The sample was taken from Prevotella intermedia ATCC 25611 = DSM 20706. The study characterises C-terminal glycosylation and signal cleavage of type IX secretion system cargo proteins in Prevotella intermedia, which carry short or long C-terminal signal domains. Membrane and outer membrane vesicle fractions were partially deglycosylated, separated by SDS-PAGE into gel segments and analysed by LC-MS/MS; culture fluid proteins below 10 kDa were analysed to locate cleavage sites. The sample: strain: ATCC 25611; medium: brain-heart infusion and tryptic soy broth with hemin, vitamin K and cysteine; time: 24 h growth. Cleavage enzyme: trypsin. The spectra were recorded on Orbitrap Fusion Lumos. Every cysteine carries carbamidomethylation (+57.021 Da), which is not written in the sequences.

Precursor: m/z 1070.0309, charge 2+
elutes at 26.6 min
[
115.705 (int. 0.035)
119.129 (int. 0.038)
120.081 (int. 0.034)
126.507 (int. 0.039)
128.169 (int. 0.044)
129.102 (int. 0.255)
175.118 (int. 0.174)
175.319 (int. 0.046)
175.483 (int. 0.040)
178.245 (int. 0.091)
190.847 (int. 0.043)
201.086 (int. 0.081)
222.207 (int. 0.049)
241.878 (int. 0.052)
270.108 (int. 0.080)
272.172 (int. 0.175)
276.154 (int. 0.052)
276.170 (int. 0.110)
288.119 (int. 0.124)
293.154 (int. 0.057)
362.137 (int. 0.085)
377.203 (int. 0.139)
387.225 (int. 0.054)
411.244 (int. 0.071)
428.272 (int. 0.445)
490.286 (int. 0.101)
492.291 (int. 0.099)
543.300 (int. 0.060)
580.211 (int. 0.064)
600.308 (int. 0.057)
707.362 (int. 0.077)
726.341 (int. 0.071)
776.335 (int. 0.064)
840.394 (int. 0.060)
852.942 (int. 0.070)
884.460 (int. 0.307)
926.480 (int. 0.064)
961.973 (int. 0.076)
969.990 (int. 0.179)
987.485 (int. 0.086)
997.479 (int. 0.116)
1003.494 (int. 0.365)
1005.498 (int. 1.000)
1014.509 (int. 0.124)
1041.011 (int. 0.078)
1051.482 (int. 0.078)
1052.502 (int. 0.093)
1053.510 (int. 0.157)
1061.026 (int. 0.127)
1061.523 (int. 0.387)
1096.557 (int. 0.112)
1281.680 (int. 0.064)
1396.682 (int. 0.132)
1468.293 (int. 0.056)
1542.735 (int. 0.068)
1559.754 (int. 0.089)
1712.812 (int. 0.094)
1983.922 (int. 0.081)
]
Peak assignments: 175.12 y1+ +R, 272.17 y2+ +P, 428.27 y3+ +R, 543.30 y4+ +D, 1014.51 y9+, 707.36 y13++, 852.94 y15++ +KY, 926.48 y16++ +F, 969.99 y17++ +S, 201.09 b2+ +AE, 288.12 b3+ +S, 726.34 b6+ +FKY, 840.39 b7+ +N, 411.24 y3-NH3+, 997.48 y9-NH3+, 1096.56 y10-NH3+, 1396.68 y13-NH3+, 1559.75 y14-NH3+, 270.11 b3-H2O+, 1061.03 precursor-H2O++, 1061.52 precursor-NH3++, 276.17 int(FK), 120.08 F immonium
Candidate: AESFKYNSVVSGAQQDRPR, 99%
Mods: none; Error: -1.5 ppm; Share of listed intensity explained: 42%; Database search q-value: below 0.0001; Neutral mass: 2138.047 Da; Residues whose order the peaks leave open: A1-E2, K5-Y6, S8-V10, S11-Q15